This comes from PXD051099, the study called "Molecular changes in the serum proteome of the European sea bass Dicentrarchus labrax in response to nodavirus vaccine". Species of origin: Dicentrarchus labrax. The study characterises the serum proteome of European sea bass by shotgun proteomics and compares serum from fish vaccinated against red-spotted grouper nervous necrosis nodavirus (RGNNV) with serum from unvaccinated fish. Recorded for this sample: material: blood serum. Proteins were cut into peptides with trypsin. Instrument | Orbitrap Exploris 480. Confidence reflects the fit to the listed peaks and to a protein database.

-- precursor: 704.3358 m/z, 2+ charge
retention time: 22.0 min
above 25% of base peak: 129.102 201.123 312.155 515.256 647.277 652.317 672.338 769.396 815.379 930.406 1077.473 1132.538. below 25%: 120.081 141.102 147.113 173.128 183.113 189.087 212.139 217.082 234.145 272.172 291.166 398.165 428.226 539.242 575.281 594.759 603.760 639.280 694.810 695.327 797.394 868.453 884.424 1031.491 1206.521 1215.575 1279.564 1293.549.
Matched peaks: Imm-F at 120.081, b2-CH4SO+ at 212.139, y2+ at 272.172, b5-CH4SO+ at 575.281, b5+ at 639.280, y6+ at 672.338, p-H2O++ at 695.327, y7+ at 769.396, y8+ at 884.424, y9+ at 1031.491, y10+ at 1132.538, y11-CH4SO+ at 1215.575, y11+ at 1279.564
Candidates:
  KM[Oxidation]TFDPNTANPR, 99%
Modifications: oxidation on M2
Chemical formula: C59H94N18O20S
Calculated monoisotopic mass: 1406.6612 Da
Error: -3.0 ppm
Backbone bonds with an ion: 7 of 11
From protein: B30.2/SPRY domain-containing protein (si:ch211-14a17.10, A0A8P4GA14)
Species: Dicentrarchus labrax
Neutral mass: 1406.657 Da